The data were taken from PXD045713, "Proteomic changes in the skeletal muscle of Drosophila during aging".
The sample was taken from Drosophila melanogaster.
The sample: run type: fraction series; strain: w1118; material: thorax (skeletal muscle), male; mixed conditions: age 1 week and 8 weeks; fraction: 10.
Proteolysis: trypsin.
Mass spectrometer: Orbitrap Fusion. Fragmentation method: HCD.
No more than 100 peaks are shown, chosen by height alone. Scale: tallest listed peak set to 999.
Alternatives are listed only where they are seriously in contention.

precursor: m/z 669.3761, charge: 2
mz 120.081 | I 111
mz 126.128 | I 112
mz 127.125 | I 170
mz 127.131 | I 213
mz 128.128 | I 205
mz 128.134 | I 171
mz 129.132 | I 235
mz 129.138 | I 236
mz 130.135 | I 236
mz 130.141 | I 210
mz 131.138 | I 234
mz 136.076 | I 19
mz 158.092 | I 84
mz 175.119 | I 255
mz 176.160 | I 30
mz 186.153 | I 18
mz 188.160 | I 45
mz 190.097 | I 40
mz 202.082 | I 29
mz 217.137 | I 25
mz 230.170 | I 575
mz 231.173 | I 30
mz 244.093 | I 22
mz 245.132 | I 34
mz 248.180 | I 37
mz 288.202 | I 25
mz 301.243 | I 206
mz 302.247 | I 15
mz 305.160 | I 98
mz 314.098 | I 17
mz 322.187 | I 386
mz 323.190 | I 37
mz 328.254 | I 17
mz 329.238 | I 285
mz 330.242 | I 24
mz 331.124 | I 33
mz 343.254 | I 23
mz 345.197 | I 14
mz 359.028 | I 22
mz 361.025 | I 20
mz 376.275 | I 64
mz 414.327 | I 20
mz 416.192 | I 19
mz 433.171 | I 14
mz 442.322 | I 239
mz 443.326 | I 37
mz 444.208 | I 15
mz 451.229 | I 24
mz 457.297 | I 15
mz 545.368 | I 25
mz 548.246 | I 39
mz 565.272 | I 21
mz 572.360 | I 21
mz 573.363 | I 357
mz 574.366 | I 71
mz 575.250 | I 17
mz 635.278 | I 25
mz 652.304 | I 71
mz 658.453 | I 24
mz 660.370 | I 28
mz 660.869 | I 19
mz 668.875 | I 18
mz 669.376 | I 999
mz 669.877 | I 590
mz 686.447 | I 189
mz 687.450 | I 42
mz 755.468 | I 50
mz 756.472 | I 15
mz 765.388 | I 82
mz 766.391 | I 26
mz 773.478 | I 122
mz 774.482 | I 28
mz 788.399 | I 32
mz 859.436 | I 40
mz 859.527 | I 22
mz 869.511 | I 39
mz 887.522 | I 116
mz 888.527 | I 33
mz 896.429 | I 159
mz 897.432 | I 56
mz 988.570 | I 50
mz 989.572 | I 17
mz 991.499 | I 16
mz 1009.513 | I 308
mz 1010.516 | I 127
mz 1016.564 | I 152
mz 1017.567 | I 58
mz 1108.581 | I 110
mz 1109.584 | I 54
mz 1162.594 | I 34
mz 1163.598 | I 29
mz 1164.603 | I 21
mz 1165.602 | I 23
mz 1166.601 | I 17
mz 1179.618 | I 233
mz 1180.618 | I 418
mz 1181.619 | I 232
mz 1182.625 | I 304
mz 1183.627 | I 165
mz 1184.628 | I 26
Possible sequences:
- (+229.16)-VLMISNEFR [0.99]
Modified residues: a TMT 6/10/11-plex tag on the N-terminus
Precursor error: +0.0 ppm
Matched intensity: 79%
Cleavages seen: 8 of 8
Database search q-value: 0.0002
Measured neutral mass: 1336.738 Da
Order not fixed by the main ion series: none
Assignments: F immonium at 120.081; reporter at 126.128; reporter at 127.125; reporter at 127.131; reporter at 128.128; reporter at 128.134; reporter at 129.132; reporter at 129.138; reporter at 130.135; reporter at 130.141; reporter at 131.138; y1-NH3 at 158.092; y1 at 175.119; int(SN) at 202.082; int(LM-CO) at 217.137; cleaved tag at 230.170; cleaved tag isotope at 231.173; int(NE) at 244.093; int(LM) at 245.132; a1 at 301.243; a1 isotope at 302.247; y2-NH3 at 305.160; y2 at 322.187; y2 isotope at 323.190; b1 at 329.238; b1 isotope at 330.242; int(SNE) at 331.124; a2 at 414.327; b2 at 442.322; b2 isotope at 443.326; int(ISNE) at 444.208; y3 at 451.229; a3 at 545.368; y4-NH3 at 548.246; y4 at 565.272; b3 at 573.363; b3 isotope at 574.366; y5-NH3 at 635.278; y5 at 652.304; a4 at 658.453; precursor-H2O 2+ at 660.370; precursor-H2O 2+ isotope at 660.869; precursor 2+ at 669.376; precursor 2+ isotope at 669.877; b4 at 686.447; b4 isotope at 687.450; b5-H2O at 755.468; b5-H2O isotope at 756.472; y6 at 765.388; y6 isotope at 766.391; b5 at 773.478; b5 isotope at 774.482; a6 at 859.527; b6-H2O at 869.511; b6 at 887.522; b6 isotope at 888.527; y7 at 896.429; y7 isotope at 897.432; a7 at 988.570; a7 isotope at 989.572; y8-H2O at 991.499; y8 at 1009.513; y8 isotope at 1010.516; b7 at 1016.564; b7 isotope at 1017.567